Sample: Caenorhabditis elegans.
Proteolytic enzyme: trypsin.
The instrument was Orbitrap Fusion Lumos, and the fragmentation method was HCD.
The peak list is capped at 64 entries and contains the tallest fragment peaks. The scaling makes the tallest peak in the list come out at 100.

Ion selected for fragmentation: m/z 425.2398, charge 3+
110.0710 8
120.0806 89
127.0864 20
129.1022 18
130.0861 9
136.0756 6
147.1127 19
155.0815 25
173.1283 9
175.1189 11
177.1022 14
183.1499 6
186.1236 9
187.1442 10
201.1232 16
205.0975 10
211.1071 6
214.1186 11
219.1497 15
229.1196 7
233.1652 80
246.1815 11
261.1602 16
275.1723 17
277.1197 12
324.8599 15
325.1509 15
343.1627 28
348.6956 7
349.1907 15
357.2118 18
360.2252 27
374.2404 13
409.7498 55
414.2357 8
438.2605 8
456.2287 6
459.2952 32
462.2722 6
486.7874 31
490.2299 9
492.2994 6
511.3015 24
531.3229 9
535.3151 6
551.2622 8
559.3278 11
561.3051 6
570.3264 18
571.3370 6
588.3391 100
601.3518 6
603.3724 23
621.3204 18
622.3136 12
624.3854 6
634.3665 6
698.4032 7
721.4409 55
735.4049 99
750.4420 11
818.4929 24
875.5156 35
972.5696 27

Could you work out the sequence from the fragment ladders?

The neutral mass of the precursor (m/z 425.2398, 3+) is 1272.698 Da.

The y ladder begins at 19.018 (water plus a proton) and is read from the C-terminus:
y1 147.1127: +128.0949 = K
y(n) 275.1723: +128.0596 = a gap, perhaps Q, or A + G
y(n) 374.2404: +99.0681 = V
y(n) 511.3015: +137.0611 = H
y(n) 624.3854: +113.0839 = L/I
y(n) 721.4409: +97.0555 = P
y(n) 818.4929: +97.0520 = P
y(n) 875.5156: +57.0227 = G
y(n) 972.5696: +97.0540 = P
Taking the last y ion from MH+ leaves 301.14 = an open gap

From a start of one proton (1.007), the b ions read from the N-terminal end:
b2 205.0975: +204.0902 = a gap, perhaps F + G
b(n) 456.2287: +251.1312 = an open gap

From b 205.0975, y 972.5696 and the neutral mass: 97.05 = P

That gives (204.0902 Da)PPGPPLHV(128.0596 Da)K; these steps do not settle the rest. L stands for leucine or isoleucine, which have the same mass.

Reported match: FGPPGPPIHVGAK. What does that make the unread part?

204.0902 Da is FG, whose residues add up to 204.090.
128.0596 Da is GA, whose residues add up to 128.059.
Calculated mass 1272.698 Da; observed 1272.698 Da.

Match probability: 99%
Peaks accounted for: immonium F (120.0806) | y7 (721.4409) | y8 2+ (409.7498) | y9 (875.5156) | y10 2+ (486.7874) | y10 (972.5696) | y8 (818.4929) | y5 (511.3015) | y1 (147.1127) | y4-NH3 (357.2118) | y1-H2O (129.1022) | y3 (275.1723) | y2-NH3 (201.1232) | internal PPGP (349.1907) | y10 3+ (324.8599) | a2 (177.1022) | y4 (374.2404) | internal PPGPPI (559.3278) | b2 (205.0975) | y1-NH3 (130.0861) | immonium H (110.0710) | y9 2+ (438.2605) | b5 (456.2287) | internal PGPPI (462.2722) | y6 (624.3854) | y11 2+ (535.3151) | internal PPIHVG (601.3518)